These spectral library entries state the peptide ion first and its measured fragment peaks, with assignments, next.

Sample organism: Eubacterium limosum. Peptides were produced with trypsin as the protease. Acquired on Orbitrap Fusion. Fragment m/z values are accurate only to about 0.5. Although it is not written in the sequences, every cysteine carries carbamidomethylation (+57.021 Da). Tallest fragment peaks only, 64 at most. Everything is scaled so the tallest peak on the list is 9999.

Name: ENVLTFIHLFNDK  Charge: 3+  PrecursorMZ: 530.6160
-----
297.19	1268
298.19	113
325.11	1368 b3-H2O
343.08	252 b3
387.46	589 y6++
409.17	103
410.24	572
411.51	227
438.28	1420 b4-H2O
439.37	409 b4-H2O 13C
443.89	1085 y7++
444.80	487
449.89	394
477.40	104
488.45	208
499.53	108
504.61	200
513.25	172
517.46	8686 y8++
518.22	1440
518.90	5244
520.05	509
521.18	550
522.01	280
522.90	261
523.92	1000
524.75	557
526.18	200
539.25	1761 b5-H2O
540.20	535
547.54	152
554.83	240
567.95	9999 y9++
568.84	1907
604.61	120
608.68	123
609.83	175
617.10	101
619.33	184
624.54	5034 y10++
625.45	2033
626.59	138
633.89	175
636.13	403
654.86	123
668.43	359
674.17	622 y11++
674.88	419
686.44	143
696.13	150
703.36	115
707.71	127
-----
Confidence: 0.99